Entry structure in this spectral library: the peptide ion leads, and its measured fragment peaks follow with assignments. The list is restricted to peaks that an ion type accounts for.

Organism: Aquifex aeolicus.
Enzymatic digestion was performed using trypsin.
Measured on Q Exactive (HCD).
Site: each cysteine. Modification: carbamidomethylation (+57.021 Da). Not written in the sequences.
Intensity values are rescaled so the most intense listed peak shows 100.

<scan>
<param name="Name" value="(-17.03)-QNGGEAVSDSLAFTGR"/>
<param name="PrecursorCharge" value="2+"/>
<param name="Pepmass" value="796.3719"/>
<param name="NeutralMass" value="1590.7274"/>
<masses>175.12 244.09 315.13 333.19 357.18 451.16 452.15 469.17 480.26 522.19 540.20 551.29 751.41 866.44 953.47 1052.53 1123.57</masses>
<heights>49 43 15 18 22 19 14 39 16 14 50 21 28 16 100 37 29</heights>
<ion>"y1+" "int(GGE)" "int(GGEA)" "y3+" "int(GEAV)" "b5-H2O+" "b5-NH3+" "b5+" "y4+" "b6-H2O+" "b6+" "y5+" "y7+" "y8+" "y9+" "y10+" "y11+"</ion>
</scan>
Estimated probability: 99%

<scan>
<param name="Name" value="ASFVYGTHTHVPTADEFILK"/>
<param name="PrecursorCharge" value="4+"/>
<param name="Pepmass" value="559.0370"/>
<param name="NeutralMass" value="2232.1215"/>
<masses>159.08 260.20 288.13 385.17 517.28 520.34 649.40 764.42 833.44 835.46 906.46 914.97 915.46 936.50 964.50 1033.56 1269.68</masses>
<heights>54 36 33 22 85 21 20 22 17 40 19 49 63 31 28 100 17</heights>
<ion>"b2+" "y2+" "b3-H2O+" "int(PTAD)" "y9++" "y4+" "y5+" "y6+" "y15++" "y7+" "y16-NH3++" "y16++" "y16++ iso1" "y8+" "y17++" "y9+" "y11+"</ion>
</scan>
Estimated probability: 99%

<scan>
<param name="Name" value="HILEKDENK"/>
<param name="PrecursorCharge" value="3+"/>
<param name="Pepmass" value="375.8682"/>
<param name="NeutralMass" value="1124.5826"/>
<masses>223.16 240.13 244.13 245.08 251.15 258.14 261.16 346.22 359.70 364.23 370.19 372.19 373.17 390.20 433.22 438.23 493.28 505.23 633.32 744.36</masses>
<heights>91 34 20 10 100 12 43 40 12 27 24 20 17 11 13 21 29 55 31 11</heights>
<ion>"a2+" "int(EK-H2O)" "y2-NH3+" "int(DE)" "b2+" "int(EK)" "y2+" "b3-H2O+" "b6-H2O++" "b3+" "p-NH3+++" "y3-H2O+" "y3-NH3+" "y3+" "b7++" "y7++" "b4+" "y4+" "y5+" "y6-H2O+"</ion>
</scan>
Estimated probability: 99%

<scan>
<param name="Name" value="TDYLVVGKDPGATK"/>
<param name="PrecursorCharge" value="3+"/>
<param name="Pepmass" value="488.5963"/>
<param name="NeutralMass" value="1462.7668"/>
<masses>185.17 186.12 189.09 213.16 217.08 226.12 248.16 249.16 251.10 277.15 279.10 319.20 376.22 380.15 387.21 392.18 400.22 436.74 455.26 473.27 486.28 534.30 542.82 588.30 624.35 624.85 681.86 716.40 773.42 872.48 971.54</masses>
<heights>9 6 35 10 35 7 12 24 7 38 16 7 16 15 16 20 12 19 6 100 18 24 12 14 16 20 12 7 56 53 21</heights>
<ion>"int(LV-CO)" "int(GK)" "a2+" "int(LV)" "b2+" "int(PGA)" "y2+" "int(YL-CO)" "int(DY-CO)" "int(YL)" "int(DY)" "y3+" "y4+" "b3+" "y8++" "int(DYL)" "int(VGKD)" "y9++" "y5-H2O+" "y5+" "y10++" "y11-NH3++" "y11++" "y6+" "y12++" "y12++ iso1" "y13++" "y7+" "y8+" "y9+" "y10+"</ion>
</scan>
Estimated probability: 99%

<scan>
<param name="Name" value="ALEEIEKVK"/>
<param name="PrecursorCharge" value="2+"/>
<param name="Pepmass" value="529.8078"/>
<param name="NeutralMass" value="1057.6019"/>
<masses>157.13 185.13 215.14 240.13 241.08 243.13 246.18 258.14 259.09 314.17 354.16 357.21 372.18 374.28 428.74 437.75 443.21 470.30 485.31 494.29 503.32 616.40 727.43 745.44 856.47 874.49 912.50</masses>
<heights>100 47 8 6 3 11 5 4 5 10 3 4 6 9 27 6 8 4 3 16 14 20 7 40 15 80 4</heights>
<ion>"a2+" "b2+" "int(LE-CO)" "int(EK-H2O)" "int(EE-H2O)" "int(LE)" "y2+" "int(EK)" "int(EE)" "b3+" "int(LEE-H2O)" "int(EKV)" "int(LEE)" "y3+" "y7-H2O++" "y7++" "b4+" "int(IEKV)" "y4-H2O+" "y8++" "y4+" "y5+" "y6-H2O+" "y6+" "y7-H2O+" "y7+" "b8+"</ion>
</scan>
Estimated probability: 99%

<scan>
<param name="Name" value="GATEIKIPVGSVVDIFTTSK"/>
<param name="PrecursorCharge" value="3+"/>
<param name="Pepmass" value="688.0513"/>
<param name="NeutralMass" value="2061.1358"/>
<masses>159.09 212.10 230.11 335.20 341.15 405.74 436.24 566.28 583.31 696.39 713.42 811.42 892.48 910.49 1009.57 1035.58 1053.59 1152.67 1153.61</masses>
<heights>15 9 9 9 11 13 21 32 37 33 50 96 10 100 10 30 28 11 34</heights>
<ion>"y3-H2O++" "b3-H2O+" "b3+" "y3+" "b4-H2O+" "b8++" "y4+" "y5-NH3+" "y5+" "y6+" "b7+" "y7+" "y8-H2O+" "y8+" "y9+" "b11-H2O+" "b11+" "b12+" "y11+"</ion>
</scan>
Estimated probability: 99%